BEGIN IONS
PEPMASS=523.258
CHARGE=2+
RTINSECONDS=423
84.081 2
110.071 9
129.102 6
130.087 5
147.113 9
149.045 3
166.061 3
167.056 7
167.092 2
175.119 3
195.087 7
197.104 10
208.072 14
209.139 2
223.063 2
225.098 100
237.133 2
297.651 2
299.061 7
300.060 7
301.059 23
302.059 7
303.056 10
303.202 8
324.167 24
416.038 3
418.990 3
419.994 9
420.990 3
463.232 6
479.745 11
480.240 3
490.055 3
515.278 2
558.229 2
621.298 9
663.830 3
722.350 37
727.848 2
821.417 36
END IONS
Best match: SHVTSAC(cam)GVK
Reliability: confident, 99%
Could also be: none
Mods: carbamidomethylation on C7; Share of listed intensity explained: 68%; Backbone bonds with an ion: 7 of 9; Source protein: Halogenase (FRAAL0926, Q0RS73); Neutral mass: 1044.501 Da; Stretches of unproven order: S5-A6, G8-V9
Fragment ions: 84.081 is Imm-K-NH3, 110.071 is Imm-H, 129.102 is y1-H2O, 130.087 is y1-NH3, 147.113 is y1, 197.104 is a2, 209.139 is int(HV-CO), 225.098 is b2, 237.133 is int(HV), 303.202 is y3, 324.167 is b3, 463.232 is y4, 479.745 is y9^2, 621.298 is y6, 722.350 is y7, 821.417 is y8

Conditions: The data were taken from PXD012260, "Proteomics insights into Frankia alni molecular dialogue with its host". The sample derives from Frankia alni ACN14a. Experimental condition: strain: ACN14a. Cleaved with trypsin. Spectra from Q Exactive.